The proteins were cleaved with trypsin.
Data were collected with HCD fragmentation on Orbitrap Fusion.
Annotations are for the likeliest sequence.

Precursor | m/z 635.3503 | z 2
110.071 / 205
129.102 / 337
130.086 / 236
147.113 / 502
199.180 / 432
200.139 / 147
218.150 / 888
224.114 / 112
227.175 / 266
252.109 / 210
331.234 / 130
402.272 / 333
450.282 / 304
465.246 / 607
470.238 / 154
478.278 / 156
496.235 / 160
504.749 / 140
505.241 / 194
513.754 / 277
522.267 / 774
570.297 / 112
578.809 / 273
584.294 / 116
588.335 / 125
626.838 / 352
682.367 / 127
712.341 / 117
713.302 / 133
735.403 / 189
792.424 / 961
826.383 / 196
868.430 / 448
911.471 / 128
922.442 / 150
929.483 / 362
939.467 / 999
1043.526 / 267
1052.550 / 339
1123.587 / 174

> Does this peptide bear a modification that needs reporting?
No reportable modification.

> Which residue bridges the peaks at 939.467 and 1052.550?
Measured gap 113.083 versus residue mass 113.084: a match to leucine or isoleucine (L/I).

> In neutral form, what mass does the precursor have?
1268.686 Da, found by subtracting 1.00728 from the m/z and multiplying the difference by 2.

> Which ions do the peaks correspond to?
110.071 is imm(H) | 129.102 is y1-H2O | 130.086 is y1-NH3 | 147.113 is y1 | 199.180 is a2 | 200.139 is y2-H2O | 218.150 is y2 | 224.114 is int. NH-CO | 227.175 is b2 | 252.109 is int. NH | 331.234 is y3 | 402.272 is y4 | 450.282 is a4 | 465.246 is y9²⁺ | 470.238 is b9²⁺ | 478.278 is b4 | 513.754 is y10-NH3²⁺ | 522.267 is y10²⁺ | 570.297 is y11-NH3²⁺ | 578.809 is y11²⁺ | 588.335 is y6 | 626.838 is precursor-NH3²⁺ | 682.367 is b6 | 735.403 is y7 | 792.424 is y8 | 868.430 is b8 | 911.471 is y9-H2O | 922.442 is b9-NH3 | 929.483 is y9 | 939.467 is b9 | 1043.526 is y10 | 1052.550 is b10 | 1123.587 is b11

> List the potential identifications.
LLNHGFADAIAK
Match probability: 99%

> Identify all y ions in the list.
y1, y2, y3, y4, y6, y7, y8, y9, y10 and y11.

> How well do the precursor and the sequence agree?
The error is -1.3 ppm relative to the theoretical m/z of 635.3511.

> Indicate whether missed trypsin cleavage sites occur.
The peptide contains none.